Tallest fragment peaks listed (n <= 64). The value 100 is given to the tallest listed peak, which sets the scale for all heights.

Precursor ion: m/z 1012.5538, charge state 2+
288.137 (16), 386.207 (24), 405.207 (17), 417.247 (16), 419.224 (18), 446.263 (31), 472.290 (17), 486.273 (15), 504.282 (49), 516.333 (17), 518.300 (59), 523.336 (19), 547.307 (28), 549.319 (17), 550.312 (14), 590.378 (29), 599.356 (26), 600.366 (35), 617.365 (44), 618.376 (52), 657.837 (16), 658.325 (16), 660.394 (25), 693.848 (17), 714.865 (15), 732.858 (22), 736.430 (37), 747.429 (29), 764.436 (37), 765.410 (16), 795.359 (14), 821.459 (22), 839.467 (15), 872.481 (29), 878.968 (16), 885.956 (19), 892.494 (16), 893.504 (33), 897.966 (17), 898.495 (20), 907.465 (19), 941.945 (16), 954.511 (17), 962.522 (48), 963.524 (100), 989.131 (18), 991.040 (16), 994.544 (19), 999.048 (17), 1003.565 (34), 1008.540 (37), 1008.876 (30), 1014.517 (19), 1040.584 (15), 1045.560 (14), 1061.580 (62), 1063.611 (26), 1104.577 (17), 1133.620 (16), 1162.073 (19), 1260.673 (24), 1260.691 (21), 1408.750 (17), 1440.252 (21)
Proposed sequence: VVGTFLFGAAVSQSLTDLAK (prob. 0.99)
PTMs: none; Precursor error: -2.9 ppm; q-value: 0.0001; Protein match: Phospholipid phosphatase 2 (PLPP2, Q2HJ61); Order not shown by the fragments: V1-F5, S12-Q13, D17-K20
What each peak is: internal AVSQ at 386.207, y4 at 446.263, b5-H2O at 486.273, b5 at 504.282, y5 at 547.307, b6-H2O at 599.356, b6 at 617.365, y6 at 660.394, y7 at 747.429, b7 at 764.436, b8 at 821.459, b9 at 892.494, y19-NH3++ at 954.511, y9 at 962.522, b10 at 963.524, precursor-H2O++ at 1003.565, y10 at 1061.580, y13 at 1260.673

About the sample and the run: The sample derives from Bos taurus. The study examines the gut microbiome of a herd of rewilded cattle foraging on forest plants, grasses and seaweeds, using metagenomics, metaproteomics and plant DNA sequencing. Faecal samples from one collection period were analysed by metaproteomics to see which forages are digested and how microbial functions look. Conditions of this sample: material: feces; setting: rewilded free-ranging herd, forest and coastal foraging; extract: microbial cell protein, in-gel tryptic digest. The protease used was trypsin. Which instrument? timsTOF Pro.